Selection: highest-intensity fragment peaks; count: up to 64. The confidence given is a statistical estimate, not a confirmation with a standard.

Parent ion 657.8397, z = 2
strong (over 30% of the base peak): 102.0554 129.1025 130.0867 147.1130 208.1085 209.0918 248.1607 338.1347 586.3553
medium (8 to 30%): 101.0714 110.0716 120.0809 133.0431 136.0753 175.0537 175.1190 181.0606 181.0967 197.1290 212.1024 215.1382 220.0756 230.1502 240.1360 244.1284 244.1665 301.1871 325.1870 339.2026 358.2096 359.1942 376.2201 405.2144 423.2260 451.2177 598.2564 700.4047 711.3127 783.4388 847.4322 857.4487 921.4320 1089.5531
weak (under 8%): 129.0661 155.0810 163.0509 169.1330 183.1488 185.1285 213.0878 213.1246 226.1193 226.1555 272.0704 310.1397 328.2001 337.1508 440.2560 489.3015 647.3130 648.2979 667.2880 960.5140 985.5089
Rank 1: QPELM(+15.99)NPLQTK, very high
Elemental formula: C56H95N15O19S | Theoretical neutral mass: 1313.6649 Da | Cleavages seen: 9 of 10 | From protein: ATP synthase subunit c (atpE, Q0K5M2) | Location: 45-55 | Neutral mass: 1313.665 Da | Order not fixed by the main ion series: Q1-P2
Ions assigned: a1 (101.0714); imm. E (102.0554); y1-18 (129.1025); y1-17 (130.0867); y1 (147.1130); b2-18 (208.1085); b2-17 (209.0918); NP internal (212.1024); b2 (226.1193); y2-18 (230.1502); y2 (248.1607); NPL internal (325.1870); b3-18 (337.1508); b3-17 (338.1347); PLQ internal (339.2026); y3-18 (358.2096); y3-17 (359.1942); y3 (376.2201); b4-17 (451.2177); y4 (489.3015); y5 (586.3553); b5-17 (598.2564); y6 (700.4047); b6-18 (711.3127); y7-64 (783.4388); y7 (847.4322); b8-18 (921.4320); y8 (960.5140); y9 (1089.5531)

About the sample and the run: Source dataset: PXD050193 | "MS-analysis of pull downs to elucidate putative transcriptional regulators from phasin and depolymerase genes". Sample species: Cupriavidus necator H16. Sample details: strain: Re2058/pCB113 (derived from H16); material: promoter pull-down eluate from crude protein extract; medium: mineral salts medium with canola oil and urea; treatment: promoter DNA pull-down. Peptides were generated by digestion with trypsin. The instrument used was Q Exactive HF. Multiply charged fragments may be listed at their singly charged m/z, since the data were charge-deconvoluted.